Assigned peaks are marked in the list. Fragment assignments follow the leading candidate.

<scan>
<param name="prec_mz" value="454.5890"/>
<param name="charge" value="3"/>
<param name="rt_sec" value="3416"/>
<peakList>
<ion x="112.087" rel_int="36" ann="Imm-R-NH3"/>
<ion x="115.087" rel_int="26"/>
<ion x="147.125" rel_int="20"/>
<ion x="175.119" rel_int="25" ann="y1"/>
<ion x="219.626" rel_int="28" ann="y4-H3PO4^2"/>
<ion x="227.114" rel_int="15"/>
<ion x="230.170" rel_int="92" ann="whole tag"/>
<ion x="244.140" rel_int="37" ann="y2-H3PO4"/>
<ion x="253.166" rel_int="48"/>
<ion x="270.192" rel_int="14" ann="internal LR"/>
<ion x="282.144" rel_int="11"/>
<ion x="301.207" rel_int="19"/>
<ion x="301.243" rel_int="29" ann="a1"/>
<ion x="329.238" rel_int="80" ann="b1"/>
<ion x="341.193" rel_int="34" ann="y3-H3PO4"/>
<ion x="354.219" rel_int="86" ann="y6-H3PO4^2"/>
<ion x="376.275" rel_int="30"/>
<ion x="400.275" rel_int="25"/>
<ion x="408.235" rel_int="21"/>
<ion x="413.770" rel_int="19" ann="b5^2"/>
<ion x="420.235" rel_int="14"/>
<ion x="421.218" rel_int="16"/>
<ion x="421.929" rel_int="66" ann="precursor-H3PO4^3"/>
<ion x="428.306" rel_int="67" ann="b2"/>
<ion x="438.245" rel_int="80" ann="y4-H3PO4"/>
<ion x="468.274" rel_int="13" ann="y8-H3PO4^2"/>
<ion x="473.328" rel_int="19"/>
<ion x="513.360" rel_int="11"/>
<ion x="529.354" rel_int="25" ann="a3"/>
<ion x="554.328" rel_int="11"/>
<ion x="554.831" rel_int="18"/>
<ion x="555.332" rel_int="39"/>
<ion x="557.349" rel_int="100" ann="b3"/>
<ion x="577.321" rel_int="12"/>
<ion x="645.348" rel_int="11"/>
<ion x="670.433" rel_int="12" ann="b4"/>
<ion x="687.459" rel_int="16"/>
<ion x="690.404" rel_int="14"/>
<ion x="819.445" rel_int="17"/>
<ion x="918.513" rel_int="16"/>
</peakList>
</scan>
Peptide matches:
1. (+229.16)-VVELRPPS(+79.97)R (secure)
Formula: C54[13C]4H102N16[15N]O18P; Calculated mass: 1360.7431 Da; Error: +1.5 ppm; Explained intensity: 66%; Backbone bonds with an ion: 6 of 8; Protein: PHD and RING finger domain-containing protein 1 (PHRF1, Q9P1Y6); Location: 984-992

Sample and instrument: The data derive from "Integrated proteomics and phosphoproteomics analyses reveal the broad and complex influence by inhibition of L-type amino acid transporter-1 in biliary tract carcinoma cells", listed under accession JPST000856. The sample material stems from Homo sapiens. Sample details: strain: HuCCT1; material: biliary tract cancer cells; extract: IMAC phosphopeptide enrichment. Proteolysis: trypsin. Instrument used: Q Exactive.